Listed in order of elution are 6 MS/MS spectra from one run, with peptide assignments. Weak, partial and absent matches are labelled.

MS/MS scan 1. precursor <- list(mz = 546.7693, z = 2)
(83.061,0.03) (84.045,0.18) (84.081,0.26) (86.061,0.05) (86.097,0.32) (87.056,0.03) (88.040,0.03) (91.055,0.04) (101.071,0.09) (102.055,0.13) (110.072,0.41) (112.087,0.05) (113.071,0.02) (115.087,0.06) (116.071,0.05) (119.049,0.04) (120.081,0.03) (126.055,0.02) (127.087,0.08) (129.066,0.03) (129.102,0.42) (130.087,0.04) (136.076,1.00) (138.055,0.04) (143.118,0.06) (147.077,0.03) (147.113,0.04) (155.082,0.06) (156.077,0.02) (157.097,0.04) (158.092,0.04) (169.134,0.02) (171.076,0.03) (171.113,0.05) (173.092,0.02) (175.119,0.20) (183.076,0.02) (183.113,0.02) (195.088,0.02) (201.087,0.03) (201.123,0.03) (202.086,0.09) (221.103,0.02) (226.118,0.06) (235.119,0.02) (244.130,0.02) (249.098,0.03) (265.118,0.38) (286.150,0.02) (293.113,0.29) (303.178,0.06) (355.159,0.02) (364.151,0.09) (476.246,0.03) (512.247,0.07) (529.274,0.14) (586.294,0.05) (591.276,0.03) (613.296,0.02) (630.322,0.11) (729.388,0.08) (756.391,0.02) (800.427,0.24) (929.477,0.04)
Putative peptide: YEAVTPQ[Deamidated]QR, 95%
Mods: deamidation on Q7
Calculated mass: 1091.5247 Da
Share of listed intensity explained: 57%
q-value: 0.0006
Labelled peaks:
(83.061,0.03) [unassigned] (84.045,0.18) [E-H2O immonium] (84.081,0.26) [unassigned] (86.061,0.05) [unassigned] (86.097,0.32) [unassigned] (87.056,0.03) [unassigned] (88.040,0.03) [unassigned] (91.055,0.04) [unassigned] (101.071,0.09) [Q immonium] (102.055,0.13) [E immonium] (110.072,0.41) [unassigned] (112.087,0.05) [R-NH3 immonium] (113.071,0.02) [unassigned] (115.087,0.06) [unassigned] (116.071,0.05) [unassigned] (119.049,0.04) [unassigned] (120.081,0.03) [unassigned] (126.055,0.02) [unassigned] (127.087,0.08) [unassigned] (129.066,0.03) [unassigned] (129.102,0.42) [unassigned] (130.087,0.04) [unassigned] (136.076,1.00) [Y immonium] (138.055,0.04) [unassigned] (143.118,0.06) [int(AV-CO)] (147.077,0.03) [unassigned] (147.113,0.04) [unassigned] (155.082,0.06) [unassigned] (156.077,0.02) [unassigned] (157.097,0.04) [unassigned] (158.092,0.04) [y1-NH3] (169.134,0.02) [unassigned] (171.076,0.03) [unassigned] (171.113,0.05) [int(AV)] (173.092,0.02) [int(EA-CO)] (175.119,0.20) [y1] (183.076,0.02) [int(EA-H2O)] (183.113,0.02) [int(VT-H2O)] (195.088,0.02) [unassigned] (201.087,0.03) [int(EA)] (201.123,0.03) [int(VT)] (202.086,0.09) [unassigned] (221.103,0.02) [unassigned] (226.118,0.06) [unassigned] (235.119,0.02) [unassigned] (244.130,0.02) [unassigned] (249.098,0.03) [unassigned] (265.118,0.38) [a2] (286.150,0.02) [y2-NH3] (293.113,0.29) [b2] (303.178,0.06) [y2] (355.159,0.02) [int(PQ[Deamidated]Q)] (364.151,0.09) [b3] (476.246,0.03) [unassigned] (512.247,0.07) [y4-NH3] (529.274,0.14) [y4] (586.294,0.05) [unassigned] (591.276,0.03) [unassigned] (613.296,0.02) [y5-NH3] (630.322,0.11) [y5] (729.388,0.08) [y6] (756.391,0.02) [unassigned] (800.427,0.24) [y7] (929.477,0.04) [y8]

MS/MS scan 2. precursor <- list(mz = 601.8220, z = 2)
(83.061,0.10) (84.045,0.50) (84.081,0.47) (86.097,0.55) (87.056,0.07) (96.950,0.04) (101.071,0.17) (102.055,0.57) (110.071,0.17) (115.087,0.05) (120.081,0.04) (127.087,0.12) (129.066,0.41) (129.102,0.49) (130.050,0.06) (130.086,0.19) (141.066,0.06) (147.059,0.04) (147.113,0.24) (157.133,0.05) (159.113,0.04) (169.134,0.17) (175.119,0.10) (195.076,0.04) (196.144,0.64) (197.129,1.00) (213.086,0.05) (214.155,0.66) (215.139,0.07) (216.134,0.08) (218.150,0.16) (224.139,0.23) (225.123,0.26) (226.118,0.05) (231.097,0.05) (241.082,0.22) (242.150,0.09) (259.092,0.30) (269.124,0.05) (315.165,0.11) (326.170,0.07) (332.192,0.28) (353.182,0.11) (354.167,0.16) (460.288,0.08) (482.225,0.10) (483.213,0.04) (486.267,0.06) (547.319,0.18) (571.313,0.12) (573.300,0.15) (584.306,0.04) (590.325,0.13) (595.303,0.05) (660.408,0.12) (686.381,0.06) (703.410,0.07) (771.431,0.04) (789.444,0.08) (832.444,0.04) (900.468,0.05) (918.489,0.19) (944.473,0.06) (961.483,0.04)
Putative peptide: QLEELSK[Carbamyl]NAK, 45%; or QIEELSK[Carbamyl]NAK, 45%
Labelled peaks (top candidate):
(83.061,0.10) [unassigned] (84.045,0.50) [E-H2O immonium] (84.081,0.47) [K-NH3 immonium] (86.097,0.55) [L/I immonium] (87.056,0.07) [N immonium] (96.950,0.04) [unassigned] (101.071,0.17) [a1] (102.055,0.57) [E immonium] (110.071,0.17) [unassigned] (115.087,0.05) [unassigned] (120.081,0.04) [unassigned] (127.087,0.12) [unassigned] (129.066,0.41) [unassigned] (129.102,0.49) [y1-H2O] (130.050,0.06) [unassigned] (130.086,0.19) [y1-NH3] (141.066,0.06) [unassigned] (147.059,0.04) [unassigned] (147.113,0.24) [y1] (157.133,0.05) [unassigned] (159.113,0.04) [unassigned] (169.134,0.17) [unassigned] (175.119,0.10) [unassigned] (195.076,0.04) [unassigned] (196.144,0.64) [unassigned] (197.129,1.00) [unassigned] (213.086,0.05) [unassigned] (214.155,0.66) [a2] (215.139,0.07) [unassigned] (216.134,0.08) [unassigned] (218.150,0.16) [y2] (224.139,0.23) [b2-H2O] (225.123,0.26) [b2-NH3] (226.118,0.05) [unassigned] (231.097,0.05) [unassigned] (241.082,0.22) [unassigned] (242.150,0.09) [b2] (259.092,0.30) [unassigned] (269.124,0.05) [unassigned] (315.165,0.11) [y3-NH3] (326.170,0.07) [unassigned] (332.192,0.28) [y3] (353.182,0.11) [b3-H2O] (354.167,0.16) [b3-NH3] (460.288,0.08) [unassigned] (482.225,0.10) [b4-H2O] (483.213,0.04) [b4-NH3] (486.267,0.06) [y4-NH3] (547.319,0.18) [unassigned] (571.313,0.12) [unassigned] (573.300,0.15) [y5-NH3] (584.306,0.04) [unassigned] (590.325,0.13) [y5] (595.303,0.05) [b5-H2O] (660.408,0.12) [unassigned] (686.381,0.06) [y6-NH3] (703.410,0.07) [y6] (771.431,0.04) [unassigned] (789.444,0.08) [unassigned] (832.444,0.04) [y7] (900.468,0.05) [unassigned] (918.489,0.19) [unassigned] (944.473,0.06) [y8-NH3] (961.483,0.04) [unassigned]

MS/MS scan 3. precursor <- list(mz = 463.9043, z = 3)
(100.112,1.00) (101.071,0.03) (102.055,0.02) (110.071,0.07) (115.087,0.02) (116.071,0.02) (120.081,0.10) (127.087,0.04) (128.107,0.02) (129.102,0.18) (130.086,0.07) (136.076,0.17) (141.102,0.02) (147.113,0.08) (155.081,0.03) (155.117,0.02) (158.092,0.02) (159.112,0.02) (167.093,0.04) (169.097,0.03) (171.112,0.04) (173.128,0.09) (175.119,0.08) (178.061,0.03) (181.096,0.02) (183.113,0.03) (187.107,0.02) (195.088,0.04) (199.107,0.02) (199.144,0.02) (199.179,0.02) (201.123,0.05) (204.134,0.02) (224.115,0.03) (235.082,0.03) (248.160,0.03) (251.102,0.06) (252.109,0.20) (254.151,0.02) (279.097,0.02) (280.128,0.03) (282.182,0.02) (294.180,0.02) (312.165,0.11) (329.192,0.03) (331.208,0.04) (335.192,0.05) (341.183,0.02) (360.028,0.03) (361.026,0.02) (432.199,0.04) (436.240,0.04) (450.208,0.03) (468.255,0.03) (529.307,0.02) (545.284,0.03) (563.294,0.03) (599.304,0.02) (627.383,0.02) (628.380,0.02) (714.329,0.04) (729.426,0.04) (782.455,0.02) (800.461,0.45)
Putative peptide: [Carbamidomethyl]-GHPTLIDYTSTK, 50%; or GH[Carbamidomethyl]PTLIDYTSTK, 25%
Labelled peaks (top candidate):
(100.112,1.00) [unassigned] (101.071,0.03) [unassigned] (102.055,0.02) [unassigned] (110.071,0.07) [H immonium] (115.087,0.02) [unassigned] (116.071,0.02) [y2-NH3(2+)] (120.081,0.10) [unassigned] (127.087,0.04) [unassigned] (128.107,0.02) [unassigned] (129.102,0.18) [y1-H2O] (130.086,0.07) [y1-NH3] (136.076,0.17) [Y immonium] (141.102,0.02) [unassigned] (147.113,0.08) [y1] (155.081,0.03) [unassigned] (155.117,0.02) [unassigned] (158.092,0.02) [unassigned] (159.112,0.02) [unassigned] (167.093,0.04) [unassigned] (169.097,0.03) [unassigned] (171.112,0.04) [unassigned] (173.128,0.09) [unassigned] (175.119,0.08) [unassigned] (178.061,0.03) [unassigned] (181.096,0.02) [unassigned] (183.113,0.03) [unassigned] (187.107,0.02) [unassigned] (195.088,0.04) [unassigned] (199.107,0.02) [unassigned] (199.144,0.02) [unassigned] (199.179,0.02) [unassigned] (201.123,0.05) [unassigned] (204.134,0.02) [unassigned] (224.115,0.03) [a2] (235.082,0.03) [unassigned] (248.160,0.03) [y2] (251.102,0.06) [unassigned] (252.109,0.20) [b2] (254.151,0.02) [unassigned] (279.097,0.02) [unassigned] (280.128,0.03) [unassigned] (282.182,0.02) [unassigned] (294.180,0.02) [unassigned] (312.165,0.11) [unassigned] (329.192,0.03) [unassigned] (331.208,0.04) [unassigned] (335.192,0.05) [y3] (341.183,0.02) [unassigned] (360.028,0.03) [unassigned] (361.026,0.02) [unassigned] (432.199,0.04) [b4-H2O] (436.240,0.04) [y4] (450.208,0.03) [b4] (468.255,0.03) [unassigned] (529.307,0.02) [unassigned] (545.284,0.03) [b5-H2O] (563.294,0.03) [b5] (599.304,0.02) [y5] (627.383,0.02) [unassigned] (628.380,0.02) [unassigned] (714.329,0.04) [y6] (729.426,0.04) [unassigned] (782.455,0.02) [unassigned] (800.461,0.45) [unassigned]

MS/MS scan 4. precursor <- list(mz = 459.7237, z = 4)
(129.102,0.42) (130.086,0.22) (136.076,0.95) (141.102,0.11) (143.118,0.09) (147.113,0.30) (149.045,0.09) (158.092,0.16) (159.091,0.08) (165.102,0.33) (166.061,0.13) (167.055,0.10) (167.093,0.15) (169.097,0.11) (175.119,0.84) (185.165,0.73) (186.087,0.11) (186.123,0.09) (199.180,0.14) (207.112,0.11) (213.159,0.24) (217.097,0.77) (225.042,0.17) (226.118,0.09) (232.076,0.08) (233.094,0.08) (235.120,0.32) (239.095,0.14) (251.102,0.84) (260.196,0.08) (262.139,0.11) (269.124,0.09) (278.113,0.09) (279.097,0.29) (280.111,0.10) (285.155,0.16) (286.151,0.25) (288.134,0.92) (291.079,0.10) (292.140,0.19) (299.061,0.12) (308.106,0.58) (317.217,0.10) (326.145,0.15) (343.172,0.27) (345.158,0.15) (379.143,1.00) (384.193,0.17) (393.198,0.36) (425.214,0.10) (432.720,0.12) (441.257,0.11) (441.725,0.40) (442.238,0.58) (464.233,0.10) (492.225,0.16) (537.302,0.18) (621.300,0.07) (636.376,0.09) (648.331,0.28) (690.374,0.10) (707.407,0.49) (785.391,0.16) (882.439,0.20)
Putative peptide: FC[Carbamidomethyl]ALIDYAPHSNK[Carbamidomethyl]DK, 70%
Labelled peaks:
(129.102,0.42) [y1-H2O] (130.086,0.22) [y1-NH3] (136.076,0.95) [Y immonium] (141.102,0.11) [unassigned] (143.118,0.09) [unassigned] (147.113,0.30) [y1] (149.045,0.09) [unassigned] (158.092,0.16) [unassigned] (159.091,0.08) [unassigned] (165.102,0.33) [unassigned] (166.061,0.13) [unassigned] (167.055,0.10) [unassigned] (167.093,0.15) [unassigned] (169.097,0.11) [unassigned] (175.119,0.84) [unassigned] (185.165,0.73) [unassigned] (186.087,0.11) [unassigned] (186.123,0.09) [unassigned] (199.180,0.14) [unassigned] (207.112,0.11) [unassigned] (213.159,0.24) [unassigned] (217.097,0.77) [unassigned] (225.042,0.17) [unassigned] (226.118,0.09) [unassigned] (232.076,0.08) [unassigned] (233.094,0.08) [unassigned] (235.120,0.32) [unassigned] (239.095,0.14) [unassigned] (251.102,0.84) [unassigned] (260.196,0.08) [unassigned] (262.139,0.11) [y2] (269.124,0.09) [unassigned] (278.113,0.09) [unassigned] (279.097,0.29) [unassigned] (280.111,0.10) [a2] (285.155,0.16) [unassigned] (286.151,0.25) [unassigned] (288.134,0.92) [unassigned] (291.079,0.10) [unassigned] (292.140,0.19) [unassigned] (299.061,0.12) [unassigned] (308.106,0.58) [b2] (317.217,0.10) [unassigned] (326.145,0.15) [unassigned] (343.172,0.27) [unassigned] (345.158,0.15) [int(C[Carbamidomethyl]AL)] (379.143,1.00) [b3] (384.193,0.17) [y6-H2O(2+)] (393.198,0.36) [y6(2+)] (425.214,0.10) [unassigned] (432.720,0.12) [y7-H2O(2+)] (441.257,0.11) [unassigned] (441.725,0.40) [y7(2+)] (442.238,0.58) [unassigned] (464.233,0.10) [a4] (492.225,0.16) [b4] (537.302,0.18) [unassigned] (621.300,0.07) [unassigned] (636.376,0.09) [unassigned] (648.331,0.28) [y5] (690.374,0.10) [unassigned] (707.407,0.49) [unassigned] (785.391,0.16) [y6] (882.439,0.20) [y7]

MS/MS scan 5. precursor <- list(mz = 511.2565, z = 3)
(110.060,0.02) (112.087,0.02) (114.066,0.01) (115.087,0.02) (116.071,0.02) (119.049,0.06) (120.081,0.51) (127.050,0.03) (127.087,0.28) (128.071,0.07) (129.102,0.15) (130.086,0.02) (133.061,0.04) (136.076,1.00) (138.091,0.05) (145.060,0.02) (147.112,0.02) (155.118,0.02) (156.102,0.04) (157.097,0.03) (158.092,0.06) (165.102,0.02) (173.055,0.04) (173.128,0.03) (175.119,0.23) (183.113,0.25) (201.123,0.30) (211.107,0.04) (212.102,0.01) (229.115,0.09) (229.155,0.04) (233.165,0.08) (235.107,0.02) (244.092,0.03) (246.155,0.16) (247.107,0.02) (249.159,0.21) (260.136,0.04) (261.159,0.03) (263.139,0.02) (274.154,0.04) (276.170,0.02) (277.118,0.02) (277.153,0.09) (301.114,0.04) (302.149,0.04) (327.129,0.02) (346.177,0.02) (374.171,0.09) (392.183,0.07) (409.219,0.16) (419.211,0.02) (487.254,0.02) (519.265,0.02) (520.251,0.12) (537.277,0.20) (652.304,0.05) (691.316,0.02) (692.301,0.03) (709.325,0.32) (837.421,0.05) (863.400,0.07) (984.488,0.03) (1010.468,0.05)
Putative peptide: unassigned

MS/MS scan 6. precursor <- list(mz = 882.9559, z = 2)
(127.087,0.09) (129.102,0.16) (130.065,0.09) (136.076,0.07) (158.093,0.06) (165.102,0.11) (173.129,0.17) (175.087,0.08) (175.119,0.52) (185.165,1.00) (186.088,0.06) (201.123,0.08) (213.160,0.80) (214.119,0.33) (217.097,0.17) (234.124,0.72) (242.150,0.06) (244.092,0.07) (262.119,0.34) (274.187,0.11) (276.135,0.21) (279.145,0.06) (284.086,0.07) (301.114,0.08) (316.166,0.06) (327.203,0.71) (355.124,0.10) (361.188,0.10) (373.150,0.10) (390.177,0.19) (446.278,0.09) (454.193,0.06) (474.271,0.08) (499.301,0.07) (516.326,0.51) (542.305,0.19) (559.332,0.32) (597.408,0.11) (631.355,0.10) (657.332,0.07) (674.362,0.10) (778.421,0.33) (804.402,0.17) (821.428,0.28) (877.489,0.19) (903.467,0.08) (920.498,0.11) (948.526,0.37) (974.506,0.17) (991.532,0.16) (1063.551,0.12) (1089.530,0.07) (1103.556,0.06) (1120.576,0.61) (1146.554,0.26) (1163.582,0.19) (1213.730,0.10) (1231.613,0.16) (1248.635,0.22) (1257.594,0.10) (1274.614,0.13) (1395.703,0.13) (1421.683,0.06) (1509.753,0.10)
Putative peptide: IVNFQGDAVFDNK[Carbamyl]VR, 70%
Labelled peaks:
(127.087,0.09) [unassigned] (129.102,0.16) [unassigned] (130.065,0.09) [unassigned] (136.076,0.07) [unassigned] (158.093,0.06) [y1-NH3] (165.102,0.11) [unassigned] (173.129,0.17) [unassigned] (175.087,0.08) [unassigned] (175.119,0.52) [y1] (185.165,1.00) [a2] (186.088,0.06) [int(QG)] (201.123,0.08) [unassigned] (213.160,0.80) [b2] (214.119,0.33) [int(VN)] (217.097,0.17) [unassigned] (234.124,0.72) [int(NF-CO)] (242.150,0.06) [unassigned] (244.092,0.07) [int(GDA)] (262.119,0.34) [int(NF)] (274.187,0.11) [y2] (276.135,0.21) [int(FQ)] (279.145,0.06) [unassigned] (284.086,0.07) [unassigned] (301.114,0.08) [int(QGD)] (316.166,0.06) [unassigned] (327.203,0.71) [b3] (355.124,0.10) [unassigned] (361.188,0.10) [int(VNF)] (373.150,0.10) [unassigned] (390.177,0.19) [int(NFQ)] (446.278,0.09) [a4] (454.193,0.06) [unassigned] (474.271,0.08) [b4] (499.301,0.07) [unassigned] (516.326,0.51) [unassigned] (542.305,0.19) [y4-NH3] (559.332,0.32) [y4] (597.408,0.11) [unassigned] (631.355,0.10) [unassigned] (657.332,0.07) [y5-NH3] (674.362,0.10) [y5] (778.421,0.33) [unassigned] (804.402,0.17) [y6-NH3] (821.428,0.28) [y6] (877.489,0.19) [unassigned] (903.467,0.08) [y7-NH3] (920.498,0.11) [y7] (948.526,0.37) [unassigned] (974.506,0.17) [y8-NH3] (991.532,0.16) [y8] (1063.551,0.12) [unassigned] (1089.530,0.07) [y9-NH3] (1103.556,0.06) [unassigned] (1120.576,0.61) [unassigned] (1146.554,0.26) [y10-NH3] (1163.582,0.19) [y10] (1213.730,0.10) [unassigned] (1231.613,0.16) [unassigned] (1248.635,0.22) [unassigned] (1257.594,0.10) [unassigned] (1274.614,0.13) [y11-NH3] (1395.703,0.13) [unassigned] (1421.683,0.06) [y12-NH3] (1509.753,0.10) [unassigned]

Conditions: Proteins were digested with trypsin. Fragmented using HCD.